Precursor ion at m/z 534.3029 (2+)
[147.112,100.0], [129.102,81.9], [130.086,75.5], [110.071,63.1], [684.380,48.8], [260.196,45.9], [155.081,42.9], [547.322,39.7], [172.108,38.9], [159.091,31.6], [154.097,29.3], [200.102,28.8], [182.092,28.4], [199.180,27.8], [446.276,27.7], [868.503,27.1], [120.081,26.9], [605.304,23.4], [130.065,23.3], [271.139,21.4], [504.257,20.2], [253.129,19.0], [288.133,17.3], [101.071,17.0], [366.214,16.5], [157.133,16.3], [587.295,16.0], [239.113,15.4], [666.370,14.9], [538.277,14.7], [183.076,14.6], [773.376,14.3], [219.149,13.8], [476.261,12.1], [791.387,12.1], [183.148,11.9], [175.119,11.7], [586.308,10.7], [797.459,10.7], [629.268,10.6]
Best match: QAAIHTWLK, 99%
Theoretical neutral mass: 1066.5924 Da | Error: -1.0 ppm | Backbone bonds with an ion: 7 of 8 | Protein: ATPTG10-like domain-containing protein (PCOR1329_LOCUS69107, A0ABN9WNQ5) | Residues: 89-97 | Neutral mass: 1066.591 Da | Stretches of unproven order: Q1-A2
Peaks accounted for: 101.071 = a1, 110.071 = immonium H, 129.102 = y1-H2O, 130.086 = y1-NH3, 147.112 = y1, 159.091 = immonium W, 172.108 = a2, 182.092 = b2-H2O, 183.076 = b2-NH3, 200.102 = b2, 239.113 = internal HT, 253.129 = b3-H2O, 260.196 = y2, 271.139 = b3, 288.133 = internal TW, 366.214 = b4-H2O, 446.276 = y3, 504.257 = b5-NH3, 538.277 = internal IHTW, 547.322 = y4, 605.304 = b6-NH3, 666.370 = y5-H2O, 684.380 = y5, 791.387 = b7-NH3, 797.459 = y6, 868.503 = y7

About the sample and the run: Sample species: Prorocentrum donghaiense. Sample details: material: cells (field phytoplankton); setting: coastal sea, dinoflagellate bloom area; extract: tryptic peptides, high-pH reversed-phase fraction. Digestion was done with trypsin. The measurements used Q Exactive HF as the mass spectrometer and HCD for fragmentation.